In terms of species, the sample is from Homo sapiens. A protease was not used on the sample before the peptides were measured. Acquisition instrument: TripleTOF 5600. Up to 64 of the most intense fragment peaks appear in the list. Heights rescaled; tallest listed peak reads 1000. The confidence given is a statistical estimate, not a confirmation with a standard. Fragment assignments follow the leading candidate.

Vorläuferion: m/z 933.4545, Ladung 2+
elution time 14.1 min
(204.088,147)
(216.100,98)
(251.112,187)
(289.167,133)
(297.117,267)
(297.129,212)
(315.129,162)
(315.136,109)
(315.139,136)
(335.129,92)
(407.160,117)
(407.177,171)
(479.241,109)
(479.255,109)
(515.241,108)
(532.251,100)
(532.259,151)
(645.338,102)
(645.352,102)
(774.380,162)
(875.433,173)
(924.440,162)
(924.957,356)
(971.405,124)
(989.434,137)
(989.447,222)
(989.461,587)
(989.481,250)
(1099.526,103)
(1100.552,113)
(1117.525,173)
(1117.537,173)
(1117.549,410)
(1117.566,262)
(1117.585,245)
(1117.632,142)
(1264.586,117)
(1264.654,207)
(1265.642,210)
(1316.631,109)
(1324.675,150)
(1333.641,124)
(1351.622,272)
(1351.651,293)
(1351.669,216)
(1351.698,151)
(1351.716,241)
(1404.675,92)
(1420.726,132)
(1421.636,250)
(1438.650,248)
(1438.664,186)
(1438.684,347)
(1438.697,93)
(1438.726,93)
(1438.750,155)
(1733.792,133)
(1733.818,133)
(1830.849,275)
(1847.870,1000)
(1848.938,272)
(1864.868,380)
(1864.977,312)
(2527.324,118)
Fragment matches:
y2: 289.167
y4: 532.251
y5: 645.338
y6: 774.380
y8: 989.461
y9: 1117.566
y10: 1264.654
y11: 1351.669
y12: 1438.697
b3: 315.129
b5: 515.241
b15: 1733.818
y9-H2O: 1099.526
y9-NH3: 1100.552
y11-H2O: 1333.641
y12-H2O: 1420.726
y12-NH3: 1421.636
b3-H2O: 297.117
b12-H2O: 1316.631
p-H2O++: 924.440
p-NH3++: 924.957
y10 M+1: 1265.642
Sequence: QADLSSFKSQELNERN 99%
Modifications: none; Chemical formula: C77H124N24O30; Calculated monoisotopic mass: 1864.8915 Da; Matched intensity: 32%; Backbone bonds with an ion: 11 of 15; Protein's organism: Homo sapiens; Observed mass: 1864.894 Da; Order taken from the database: Q1-D3, S9-Q10, N13-E14